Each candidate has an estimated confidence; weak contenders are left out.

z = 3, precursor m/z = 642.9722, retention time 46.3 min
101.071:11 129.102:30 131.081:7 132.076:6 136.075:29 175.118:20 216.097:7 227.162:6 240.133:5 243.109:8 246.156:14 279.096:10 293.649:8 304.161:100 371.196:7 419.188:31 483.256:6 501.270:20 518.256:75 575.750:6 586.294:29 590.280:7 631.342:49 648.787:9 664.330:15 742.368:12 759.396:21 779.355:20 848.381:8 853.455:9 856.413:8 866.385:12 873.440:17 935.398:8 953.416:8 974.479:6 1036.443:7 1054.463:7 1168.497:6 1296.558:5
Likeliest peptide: KEGSVYDSSTNQIVDER, 99%
Modified residues: none; Formula: C79H127N23O33; Calculated mass: 1925.8967 Da; Precursor error: -1.0 ppm; Observed mass: 1925.895 Da; Order not fixed by the main ion series: K1-V5
Ion assignments:
| m/z | ion |
|---|---|
| 304.161 | y2 |
| 518.256 | y4 |
| 631.342 | y5 |
| 419.188 | y3 |
| 136.075 | immonium Y |
| 759.396 | y6 |
| 175.118 | y1 |
| 501.270 | b5 |
| 779.355 | b7 |
| 873.440 | y7 |
| 664.330 | b6 |
| 866.385 | b8 |
| 742.368 | y6-NH3 |
| 101.071 | immonium Q |
| 279.096 | int YD |
| 648.787 | b12++ |
| 856.413 | y7-NH3 |
| 935.398 | b9-H2O |
| 848.381 | b8-H2O |
| 953.416 | b9 |
| 243.109 | int NQ |
| 1054.463 | b10 |
| 1036.443 | b10-H2O |
| 371.196 | y6-H2O++ |
| 216.097 | int TN |
| 974.479 | y8 |
| 483.256 | b5-H2O |
| 1168.497 | b11 |
| 575.750 | b11-H2O++ |
| 240.133 | b2-H2O |
| 1296.558 | b12 |

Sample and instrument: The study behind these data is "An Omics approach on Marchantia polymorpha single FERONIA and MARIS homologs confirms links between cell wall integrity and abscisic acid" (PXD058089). The sample was prepared from Marchantia polymorpha. Proteins were proteolysed with trypsin. Spectra were recorded on Q Exactive Plus using HCD fragmentation.